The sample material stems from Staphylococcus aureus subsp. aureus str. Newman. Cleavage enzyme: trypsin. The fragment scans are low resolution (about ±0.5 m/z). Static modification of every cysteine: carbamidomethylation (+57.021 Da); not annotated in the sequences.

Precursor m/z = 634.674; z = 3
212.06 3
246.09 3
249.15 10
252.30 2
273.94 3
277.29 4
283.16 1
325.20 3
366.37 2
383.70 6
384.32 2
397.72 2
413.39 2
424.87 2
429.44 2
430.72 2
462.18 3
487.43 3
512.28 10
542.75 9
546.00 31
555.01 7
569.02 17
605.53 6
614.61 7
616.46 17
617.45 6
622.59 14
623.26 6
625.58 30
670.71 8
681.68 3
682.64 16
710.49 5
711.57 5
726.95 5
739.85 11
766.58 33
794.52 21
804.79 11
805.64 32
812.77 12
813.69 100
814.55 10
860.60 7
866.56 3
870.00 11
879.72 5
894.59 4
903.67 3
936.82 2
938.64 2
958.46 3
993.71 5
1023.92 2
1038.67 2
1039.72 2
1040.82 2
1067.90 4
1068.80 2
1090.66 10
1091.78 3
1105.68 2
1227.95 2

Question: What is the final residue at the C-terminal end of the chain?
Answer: K (lysine).

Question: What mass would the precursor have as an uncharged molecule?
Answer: Subtract 1.00728 from the m/z and multiply the result by 3: 1901.000 Da.

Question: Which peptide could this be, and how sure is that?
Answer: YLFDK(+8.01)HPNLPEGNLTK(+8.01), probability 99%

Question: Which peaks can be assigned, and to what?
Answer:
249.15	a2
277.29	b2
512.28	b8^2 or b13^3
542.75	y14^3
546.00	y10^2
569.02	b9^2
605.53	y11-H2O^2
614.61	y11^2
682.64	y12^2
710.49	b12^2
739.85	y13^2
766.58	y7
794.52	b6-H2O
804.79	y14-H2O^2
812.77	b6
813.69	y14^2
870.00	y15^2
879.72	y8
993.71	y9
1090.66	y10
1091.78	y10 iso1

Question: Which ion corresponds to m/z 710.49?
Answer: The ion observed at m/z 710.49 is b12^2. It represents the first 12 residues (YLFDKHPNLPEG), charge 2+.

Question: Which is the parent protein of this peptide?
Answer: Ribonuclease 3 (rnc, A6QGD3), residues 73 to 88.

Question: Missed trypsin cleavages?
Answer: The peptide contains none.